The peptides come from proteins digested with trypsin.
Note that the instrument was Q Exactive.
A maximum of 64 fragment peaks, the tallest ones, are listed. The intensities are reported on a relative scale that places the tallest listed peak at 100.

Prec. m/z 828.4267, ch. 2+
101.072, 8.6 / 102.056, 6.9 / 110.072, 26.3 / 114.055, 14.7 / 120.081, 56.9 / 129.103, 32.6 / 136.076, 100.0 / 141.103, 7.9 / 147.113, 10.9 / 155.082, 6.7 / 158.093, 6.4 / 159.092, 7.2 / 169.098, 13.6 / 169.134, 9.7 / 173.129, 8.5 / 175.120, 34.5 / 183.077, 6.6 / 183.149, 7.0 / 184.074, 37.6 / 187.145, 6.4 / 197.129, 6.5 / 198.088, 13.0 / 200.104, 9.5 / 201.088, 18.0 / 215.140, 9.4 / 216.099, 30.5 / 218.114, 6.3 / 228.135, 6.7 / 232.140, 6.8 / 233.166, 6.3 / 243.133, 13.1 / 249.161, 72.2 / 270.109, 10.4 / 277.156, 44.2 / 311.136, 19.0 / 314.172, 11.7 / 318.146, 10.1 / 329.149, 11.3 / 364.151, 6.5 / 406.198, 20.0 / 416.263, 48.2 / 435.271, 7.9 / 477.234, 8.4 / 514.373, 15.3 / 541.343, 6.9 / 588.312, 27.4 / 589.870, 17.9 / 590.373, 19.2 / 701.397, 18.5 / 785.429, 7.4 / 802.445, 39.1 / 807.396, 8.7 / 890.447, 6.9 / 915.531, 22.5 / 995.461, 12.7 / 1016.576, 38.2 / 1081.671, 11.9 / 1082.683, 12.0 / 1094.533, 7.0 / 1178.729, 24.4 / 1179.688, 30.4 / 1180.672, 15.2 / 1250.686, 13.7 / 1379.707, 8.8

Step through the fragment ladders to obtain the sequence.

Neutral mass 1654.839 Da (precursor m/z 828.4267, 2+).

y series | from C-terminus | start H2O + H+ (19.018):
y1 175.120: +156.102 = R
y2 232.140: +57.020 = G
y4 416.263: +184.123 = possibly A + L/I
y6 588.312: +172.049 = possibly D + G
y7 701.397: +113.085 = L/I
y8 802.445: +101.048 = T
y9 915.531: +113.086 = L/I
y10 1016.576: +101.045 = T
y12 1250.686: +234.110 = possibly A + Y, or F + S, or H + P
From the end of the y ladder to the whole peptide (MH+): 405.16 = an unread stretch

b-ion series, N-terminus onward, starting at 1.007 (a proton):
b2 277.156: +276.149 = possibly L/I + Y
b3 406.198: +129.042 = E
b4 477.234: +71.036 = A

The complement of y 1016.576 lies 163.04 from b 477.234: Y

The steps fix {276.149}EAYTLTL{172.049}{184.123}GR, where a mass stands for residues that they leave open. L is written for L/I.

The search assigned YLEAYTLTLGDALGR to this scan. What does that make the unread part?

YL accounts for the 276.149 gap (calc. 276.147).
GD accounts for the 172.049 gap (calc. 172.048).
AL accounts for the 184.123 gap (calc. 184.121).
The whole peptide comes to 1654.857 Da, against 1654.839 measured.

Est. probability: 90%
Peak assignments: 136.076 is imm. Y, 249.161 is a2, 416.263 is y4, 277.156 is b2, 802.445 is y8, 1016.576 is y10, 175.120 is y1, 588.312 is y6, 915.531 is y9, 406.198 is b3, 701.397 is y7, 201.088 is int. EA, 1250.686 is y12, 243.133 is int. LE, 314.172 is int. LEA, 215.140 is int. TL, 1379.707 is y13, 477.234 is b4, 102.056 is imm. E, 232.140 is y2, 183.077 is int. EA-H2O, 197.129 is int. TL-H2O, 364.151 is int. EAY, 158.093 is y1-NH3, 187.145 is int. TL-CO